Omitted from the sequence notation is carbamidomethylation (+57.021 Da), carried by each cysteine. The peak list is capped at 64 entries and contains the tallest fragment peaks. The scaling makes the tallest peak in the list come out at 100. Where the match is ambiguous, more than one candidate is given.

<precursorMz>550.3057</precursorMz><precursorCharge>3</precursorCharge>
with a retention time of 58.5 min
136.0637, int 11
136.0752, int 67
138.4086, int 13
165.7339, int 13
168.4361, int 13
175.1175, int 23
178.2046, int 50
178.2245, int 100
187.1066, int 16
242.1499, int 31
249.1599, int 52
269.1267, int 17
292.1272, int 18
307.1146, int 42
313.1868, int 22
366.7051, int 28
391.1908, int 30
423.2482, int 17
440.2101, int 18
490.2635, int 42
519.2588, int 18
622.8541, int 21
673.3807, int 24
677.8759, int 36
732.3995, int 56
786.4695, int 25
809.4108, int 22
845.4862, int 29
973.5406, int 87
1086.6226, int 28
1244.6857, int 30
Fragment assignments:
136.0752,immonium Y
175.1175,y1
242.1499,internal-LGA
249.1599,a2
292.1272,internal-YQ
366.7051,y5^2
391.1908,y3
423.2482,y6^2
490.2635,y4
622.8541,y11^2
677.8759,y12-H2O^2
732.3995,y5
845.4862,y6
973.5406,y8
1086.6226,y9
1244.6857,y11
Rank 1: IYQGTLGAIK[+114.0429]VTDR - 0.99
Chemical formula: C72H121N21O23
Theoretical neutral mass: 1647.8944 Da
Protein match: Bromodomain adjacent to zinc finger domain protein 1A (BAZ1A, Q9NRL2)
Protein's organism: Homo sapiens
Stretches of unproven order: I1-Q3, G4-T5, G7-A8, T12-D13

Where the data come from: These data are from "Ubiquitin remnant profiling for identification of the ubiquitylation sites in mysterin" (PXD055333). Species of origin: Homo sapiens. The sample: strain: HEK293T; material: cells; genotype: mysterin ATPase mutant (K2426A/K2775A) overexpression; extract: K-ε-GG ubiquitin remnant peptide enrichment. The proteins had been digested by trypsin. Instrument: Orbitrap Fusion Lumos (fragmentation by HCD).